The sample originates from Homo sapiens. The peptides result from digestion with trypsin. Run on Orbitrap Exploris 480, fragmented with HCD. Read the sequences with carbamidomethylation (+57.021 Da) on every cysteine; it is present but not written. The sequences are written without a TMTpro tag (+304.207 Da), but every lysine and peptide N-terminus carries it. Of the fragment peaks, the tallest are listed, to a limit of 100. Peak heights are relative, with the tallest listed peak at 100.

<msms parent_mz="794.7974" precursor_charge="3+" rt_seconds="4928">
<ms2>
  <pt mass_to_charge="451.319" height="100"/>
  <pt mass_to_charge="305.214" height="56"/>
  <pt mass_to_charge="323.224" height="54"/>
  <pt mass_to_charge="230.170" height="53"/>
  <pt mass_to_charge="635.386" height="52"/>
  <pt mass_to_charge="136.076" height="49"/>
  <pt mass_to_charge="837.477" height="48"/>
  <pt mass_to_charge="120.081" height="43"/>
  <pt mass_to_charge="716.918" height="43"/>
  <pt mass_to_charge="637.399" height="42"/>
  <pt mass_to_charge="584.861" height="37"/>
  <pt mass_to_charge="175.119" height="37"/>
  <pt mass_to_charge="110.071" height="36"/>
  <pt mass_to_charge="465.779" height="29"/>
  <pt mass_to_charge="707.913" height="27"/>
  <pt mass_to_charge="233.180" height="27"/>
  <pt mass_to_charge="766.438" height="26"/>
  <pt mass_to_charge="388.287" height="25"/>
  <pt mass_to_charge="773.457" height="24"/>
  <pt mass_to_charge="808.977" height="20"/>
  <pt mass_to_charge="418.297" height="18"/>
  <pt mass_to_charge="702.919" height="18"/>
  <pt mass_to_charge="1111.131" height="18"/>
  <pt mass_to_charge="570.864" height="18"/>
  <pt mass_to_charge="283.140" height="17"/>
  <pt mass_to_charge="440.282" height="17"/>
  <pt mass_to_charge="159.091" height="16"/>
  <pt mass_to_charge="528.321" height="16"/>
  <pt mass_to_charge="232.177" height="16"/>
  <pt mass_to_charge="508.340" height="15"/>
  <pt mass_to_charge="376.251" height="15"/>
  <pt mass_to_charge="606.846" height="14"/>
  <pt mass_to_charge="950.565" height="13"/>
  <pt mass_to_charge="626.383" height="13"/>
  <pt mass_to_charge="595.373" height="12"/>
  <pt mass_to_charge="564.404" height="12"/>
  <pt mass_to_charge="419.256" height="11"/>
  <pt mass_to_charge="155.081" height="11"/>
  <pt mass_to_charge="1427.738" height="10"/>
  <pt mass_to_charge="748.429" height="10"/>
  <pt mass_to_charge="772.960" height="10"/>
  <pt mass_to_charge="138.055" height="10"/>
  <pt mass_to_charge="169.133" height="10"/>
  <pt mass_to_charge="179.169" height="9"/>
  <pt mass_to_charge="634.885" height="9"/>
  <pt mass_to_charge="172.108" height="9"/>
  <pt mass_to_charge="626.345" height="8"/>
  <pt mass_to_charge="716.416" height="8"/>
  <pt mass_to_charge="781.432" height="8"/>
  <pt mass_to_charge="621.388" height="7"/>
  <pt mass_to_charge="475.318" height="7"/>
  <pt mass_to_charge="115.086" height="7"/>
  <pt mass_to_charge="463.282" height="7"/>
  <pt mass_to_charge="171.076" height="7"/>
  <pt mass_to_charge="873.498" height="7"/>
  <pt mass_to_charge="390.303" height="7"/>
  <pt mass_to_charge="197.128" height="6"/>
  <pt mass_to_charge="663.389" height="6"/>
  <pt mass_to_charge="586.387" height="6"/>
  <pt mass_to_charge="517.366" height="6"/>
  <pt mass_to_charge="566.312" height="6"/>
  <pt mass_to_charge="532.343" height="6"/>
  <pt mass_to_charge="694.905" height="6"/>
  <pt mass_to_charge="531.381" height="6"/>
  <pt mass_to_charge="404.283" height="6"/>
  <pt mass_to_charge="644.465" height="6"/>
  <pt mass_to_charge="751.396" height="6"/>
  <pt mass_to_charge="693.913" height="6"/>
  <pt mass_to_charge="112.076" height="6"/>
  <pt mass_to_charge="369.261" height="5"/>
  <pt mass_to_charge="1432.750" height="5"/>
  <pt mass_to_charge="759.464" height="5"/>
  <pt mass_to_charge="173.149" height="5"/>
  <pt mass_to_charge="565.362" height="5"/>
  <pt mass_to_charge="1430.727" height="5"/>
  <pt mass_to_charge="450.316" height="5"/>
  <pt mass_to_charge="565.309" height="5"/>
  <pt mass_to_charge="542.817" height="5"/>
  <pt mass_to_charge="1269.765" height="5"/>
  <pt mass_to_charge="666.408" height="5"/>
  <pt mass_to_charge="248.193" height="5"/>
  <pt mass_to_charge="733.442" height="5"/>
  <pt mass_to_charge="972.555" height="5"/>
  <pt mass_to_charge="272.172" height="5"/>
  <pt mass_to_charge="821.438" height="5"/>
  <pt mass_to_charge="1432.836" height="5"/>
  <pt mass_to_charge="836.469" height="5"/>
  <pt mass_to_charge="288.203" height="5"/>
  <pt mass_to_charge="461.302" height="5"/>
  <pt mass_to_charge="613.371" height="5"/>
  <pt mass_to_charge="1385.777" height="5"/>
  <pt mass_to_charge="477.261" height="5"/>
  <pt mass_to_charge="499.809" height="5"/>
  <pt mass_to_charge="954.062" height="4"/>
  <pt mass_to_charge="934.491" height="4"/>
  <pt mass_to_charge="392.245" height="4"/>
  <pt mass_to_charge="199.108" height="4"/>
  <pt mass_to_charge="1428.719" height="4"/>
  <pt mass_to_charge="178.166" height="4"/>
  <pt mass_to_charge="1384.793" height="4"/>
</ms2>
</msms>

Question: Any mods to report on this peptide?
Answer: No, there is none to report.

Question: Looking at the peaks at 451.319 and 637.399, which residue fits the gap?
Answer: Observed 186.080, residue mass 186.079, matched to tryptophan (W).

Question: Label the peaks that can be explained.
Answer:
| m/z | ion |
|---|---|
| 136.076 | imm(Y) |
| 159.091 | imm(W) |
| 305.214 | whole tag |
| 369.261 | b1^2+ |
| 451.319 | y1 |
| 499.809 | b4^2+ |
| 528.321 | b5^2+ |
| 584.861 | b6^2+ |
| 626.383 | b7-18^2+ |
| 635.386 | b7^2+ |
| 637.399 | y2 |
| 707.913 | b8-18^2+ |
| 716.918 | b8^2+ |
| 748.429 | y3-18 |
| 766.438 | y3 |
| 773.457 | b9^2+ |
| 808.977 | b10^2+ |
| 837.477 | y4 |
| 873.498 | b11^2+ |
| 950.565 | y5 |
| 1269.765 | b7 |
| 1432.836 | b8 |

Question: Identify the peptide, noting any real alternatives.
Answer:
1. KSSSGLTYIAEWK (confident)

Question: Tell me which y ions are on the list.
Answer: y1, y2, y3, y4 and y5.